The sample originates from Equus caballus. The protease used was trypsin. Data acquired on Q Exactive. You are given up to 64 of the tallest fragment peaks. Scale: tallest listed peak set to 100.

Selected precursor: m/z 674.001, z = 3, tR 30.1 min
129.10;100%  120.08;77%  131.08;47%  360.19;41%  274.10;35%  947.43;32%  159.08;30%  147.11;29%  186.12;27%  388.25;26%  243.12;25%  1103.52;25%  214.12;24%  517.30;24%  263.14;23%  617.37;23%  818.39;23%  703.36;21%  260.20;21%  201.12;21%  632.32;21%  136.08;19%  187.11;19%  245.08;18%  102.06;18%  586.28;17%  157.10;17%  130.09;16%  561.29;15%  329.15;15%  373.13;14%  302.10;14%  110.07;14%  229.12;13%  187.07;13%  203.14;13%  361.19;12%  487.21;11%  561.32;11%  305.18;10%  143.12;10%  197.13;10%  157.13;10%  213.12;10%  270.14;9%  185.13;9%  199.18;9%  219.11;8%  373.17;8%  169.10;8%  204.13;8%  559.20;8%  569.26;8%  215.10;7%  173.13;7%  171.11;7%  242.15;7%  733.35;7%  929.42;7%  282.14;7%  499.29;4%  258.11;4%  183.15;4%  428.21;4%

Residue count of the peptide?
20 amino acid residues.

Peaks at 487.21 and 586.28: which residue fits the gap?
With a residue mass of 99.07, valine (V) matches the gap of 99.07.

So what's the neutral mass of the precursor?
M = (m/z − 1.00728) × 3 = 2018.981 Da.

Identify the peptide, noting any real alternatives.
  SADVNVFAIGVEDADEGALK (0.99)

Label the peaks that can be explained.
147.11 -> y1+, 260.20 -> y2+, 388.25 -> y4+, 517.30 -> y5+, 632.32 -> y6+, 703.36 -> y7+, 818.39 -> y8+, 947.43 -> y9+, 1103.52 -> y11+, 159.08 -> b2+, 274.10 -> b3+, 373.17 -> b4+, 487.21 -> b5+, 586.28 -> b6+, 733.35 -> b7+, 129.10 -> y1-H2O+, 130.09 -> y1-NH3+, 499.29 -> y5-H2O+, 929.42 -> y9-H2O+, 569.26 -> b6-NH3+, 131.08 -> a2+, 143.12 -> int IG-CO, 157.10 -> int GV, 157.13 -> int AI-CO, 171.11 -> int IG, 185.13 -> int AI, 186.12 -> int VN-CO, 187.07 -> int AD, 187.11 -> int DV-CO, 201.12 -> int VE-CO, 214.12 -> int VN, 215.10 -> int DV, 219.11 -> int FA, 229.12 -> int VE, 242.15 -> int AIG, 245.08 -> int ED, 258.11 -> int EGA, 302.10 -> int DAD, 329.15 -> int DVN, 361.19 -> int NVF, 373.13 -> int ADEG, 428.21 -> int DVNV, 102.06 -> immonium E, 120.08 -> immonium F

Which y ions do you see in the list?
y1, y2, y4, y5, y6, y7, y8, y9 and y11.

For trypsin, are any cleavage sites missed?
Zero.